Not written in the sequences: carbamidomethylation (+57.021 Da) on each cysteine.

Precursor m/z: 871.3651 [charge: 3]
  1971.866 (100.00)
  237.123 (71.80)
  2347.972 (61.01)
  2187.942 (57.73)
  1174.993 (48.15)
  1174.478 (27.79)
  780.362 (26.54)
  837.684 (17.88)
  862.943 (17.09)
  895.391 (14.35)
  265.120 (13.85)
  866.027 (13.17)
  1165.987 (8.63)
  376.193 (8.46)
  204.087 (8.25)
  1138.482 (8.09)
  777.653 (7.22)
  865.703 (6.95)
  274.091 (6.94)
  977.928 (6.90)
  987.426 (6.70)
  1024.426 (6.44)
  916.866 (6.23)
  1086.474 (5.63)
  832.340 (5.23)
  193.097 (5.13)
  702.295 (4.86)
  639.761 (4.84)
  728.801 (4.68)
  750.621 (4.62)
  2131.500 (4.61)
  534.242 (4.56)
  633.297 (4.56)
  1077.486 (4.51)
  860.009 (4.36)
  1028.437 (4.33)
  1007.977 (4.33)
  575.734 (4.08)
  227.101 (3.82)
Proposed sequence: TYCSEPEKVDKDNEDFQESNR with a sodium ion in place of a proton (+21.982 Da); the site is not settled, 90%
From protein: Ceruloplasmin (CP, P00450)
Species: Homo sapiens
Interpreted peaks:
376.193  y3
633.297  y5
780.362  y6
895.391  y7
1024.426  y8
1138.482  y9
702.295  y11++
1971.866  y16
2187.942  y18
2347.972  y19
1174.478  y19++
837.684  y20+++
265.120  b2
916.866  b15++
977.928  y16-NH3++
1165.987  y19-NH3++
728.801  b12-H2O++
237.123  a2
865.703  precursor-NH3+++
227.101  EP internal

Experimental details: Organism: Homo sapiens. Sample details: material: cerebrospinal fluid. Protein cleavage by trypsin. Mass spectrometer: Q Exactive. Fragments with a clear isotope pattern were recalculated as singly charged ions.